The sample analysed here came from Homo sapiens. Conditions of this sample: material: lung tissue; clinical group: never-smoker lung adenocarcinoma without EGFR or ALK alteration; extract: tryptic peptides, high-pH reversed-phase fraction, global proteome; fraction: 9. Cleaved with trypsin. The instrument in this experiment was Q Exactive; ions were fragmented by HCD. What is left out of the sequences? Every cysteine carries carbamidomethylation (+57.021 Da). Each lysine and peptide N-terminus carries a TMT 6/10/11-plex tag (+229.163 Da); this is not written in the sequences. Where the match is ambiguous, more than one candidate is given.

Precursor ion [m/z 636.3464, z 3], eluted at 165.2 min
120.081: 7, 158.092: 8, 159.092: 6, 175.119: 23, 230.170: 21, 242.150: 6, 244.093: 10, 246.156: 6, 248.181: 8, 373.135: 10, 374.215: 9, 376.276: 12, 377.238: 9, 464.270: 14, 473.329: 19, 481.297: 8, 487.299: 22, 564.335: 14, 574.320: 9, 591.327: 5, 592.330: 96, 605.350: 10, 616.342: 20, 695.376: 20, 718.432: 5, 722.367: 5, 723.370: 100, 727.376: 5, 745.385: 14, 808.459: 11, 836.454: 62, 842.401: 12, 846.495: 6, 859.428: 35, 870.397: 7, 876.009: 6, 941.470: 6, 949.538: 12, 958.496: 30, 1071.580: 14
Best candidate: FSQMLIVNEELQAR
Certainty: near certain, 99%
Alternative assignments: none
Molecular formula: C81[13C]4H140N21[15N]O25S; Calculated monoisotopic mass: 1906.0185 Da; Bond coverage: 13 of 13; Protein: Epidermal growth factor receptor kinase substrate 8-like protein 1 (EPS8L1, Q8TE68); Organism: Homo sapiens; Measured neutral mass: 1906.017 Da; Residues whose order the peaks leave open: none
Fragment assignments: 175.119 (y1), 246.156 (y2), 374.215 (y3), 487.299 (y4), 616.342 (y5), 745.385 (y6), 859.428 (y7), 958.496 (y8), 1071.580 (y9), 377.238 (b1), 464.270 (b2), 592.330 (b3), 723.370 (b4), 836.454 (b5), 949.538 (b6), 158.092 (y1-NH3), 727.376 (y6-H2O), 842.401 (y7-NH3), 941.470 (y8-NH3), 574.320 (b3-H2O), 564.335 (a3), 695.376 (a4), 808.459 (a5), 242.150 (internal LQ), 244.093 (internal NE), 373.135 (internal NEE), 120.081 (F immonium), 230.170 (whole tag)